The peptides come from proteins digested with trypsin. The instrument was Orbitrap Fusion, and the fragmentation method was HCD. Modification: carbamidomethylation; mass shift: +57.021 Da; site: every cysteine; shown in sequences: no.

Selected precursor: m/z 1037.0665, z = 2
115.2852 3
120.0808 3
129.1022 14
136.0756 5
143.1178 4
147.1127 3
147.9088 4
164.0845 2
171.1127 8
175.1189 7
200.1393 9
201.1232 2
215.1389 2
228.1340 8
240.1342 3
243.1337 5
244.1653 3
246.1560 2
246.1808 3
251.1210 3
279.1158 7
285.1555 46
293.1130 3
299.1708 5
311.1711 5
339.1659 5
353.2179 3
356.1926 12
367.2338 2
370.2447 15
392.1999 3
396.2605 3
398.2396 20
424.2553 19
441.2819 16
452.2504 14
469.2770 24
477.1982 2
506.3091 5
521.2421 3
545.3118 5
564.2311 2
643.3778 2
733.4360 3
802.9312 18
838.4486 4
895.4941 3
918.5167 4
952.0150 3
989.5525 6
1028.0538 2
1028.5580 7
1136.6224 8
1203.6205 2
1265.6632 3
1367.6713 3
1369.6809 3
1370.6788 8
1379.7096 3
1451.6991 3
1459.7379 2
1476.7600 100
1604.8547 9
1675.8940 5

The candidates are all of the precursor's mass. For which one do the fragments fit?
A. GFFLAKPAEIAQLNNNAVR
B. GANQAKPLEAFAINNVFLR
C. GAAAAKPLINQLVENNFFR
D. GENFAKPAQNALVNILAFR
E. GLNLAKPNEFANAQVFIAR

E. Matched b and y ions: 1 for A, 1 for B, 3 for C, 3 for D and 19 for E.

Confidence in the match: very strong
Peak labels: 120.08 = imm F | 143.12 = a2 | 171.11 = b2 | 175.12 = y1 | 200.14 = internal AK | 228.13 = internal LN | 246.16 = y2 | 285.16 = b3 | 299.17 = internal NLA | 370.24 = a4 | 398.24 = b4 | 441.28 = a5 | 452.25 = b5-17 | 469.28 = b5 | 506.31 = y4 | 733.44 = y6 | 802.93 = y14^2+ | 838.45 = y15^2+ | 918.52 = y8 | 952.02 = y17^2+ | 989.55 = y9 | 1028.05 = precursor-18^2+ | 1028.56 = precursor-17^2+ | 1136.62 = y10 | 1265.66 = y11 | 1379.71 = y12 | 1459.74 = y13-17 | 1476.76 = y13 | 1604.85 = y14 | 1675.89 = y15